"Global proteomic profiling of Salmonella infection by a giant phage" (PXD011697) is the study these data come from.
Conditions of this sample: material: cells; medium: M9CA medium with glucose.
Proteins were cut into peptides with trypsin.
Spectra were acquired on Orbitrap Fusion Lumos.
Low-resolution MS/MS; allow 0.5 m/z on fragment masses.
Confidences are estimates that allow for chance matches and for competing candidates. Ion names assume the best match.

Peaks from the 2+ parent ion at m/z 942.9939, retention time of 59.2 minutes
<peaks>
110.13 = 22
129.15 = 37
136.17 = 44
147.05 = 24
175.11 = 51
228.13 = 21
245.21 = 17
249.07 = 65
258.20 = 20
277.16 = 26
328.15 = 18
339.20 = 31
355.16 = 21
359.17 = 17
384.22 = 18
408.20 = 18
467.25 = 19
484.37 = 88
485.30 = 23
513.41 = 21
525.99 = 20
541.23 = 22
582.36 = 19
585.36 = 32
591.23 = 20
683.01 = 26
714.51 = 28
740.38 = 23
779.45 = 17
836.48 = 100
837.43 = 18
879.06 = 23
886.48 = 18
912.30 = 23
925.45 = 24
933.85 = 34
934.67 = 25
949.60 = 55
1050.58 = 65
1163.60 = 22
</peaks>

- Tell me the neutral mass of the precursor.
  It comes to 1883.973 Da, via (m/z − 1.00728) × 2.

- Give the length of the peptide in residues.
  Residue count: 16.

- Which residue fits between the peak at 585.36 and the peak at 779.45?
  Spacing 194.09 -> histidine (H) with carbamidomethylation, residue mass 194.08.

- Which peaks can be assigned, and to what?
  175.11,y1 +R
484.37,y4 +PLV
585.36,y5 +T
779.45,y6 +H(+57.02)
836.48,y7 +G
949.60,y8 +I
1050.58,y9 +T
525.99,y9^2+
1163.60,y10 +L
582.36,y10^2+
683.01,y12^2+ +NS
740.38,y13^2+ +D
886.48,y15^2+ +YE
277.16,b2 +IY
467.25,y4-17
249.07,a2
933.85,parent-18^2+
136.17,Y immonium
485.30,y4 M+1
837.43,y7 M+1

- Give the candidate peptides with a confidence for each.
  1. IYEDNSLTIGH(+57.02)TPLVR, 0.90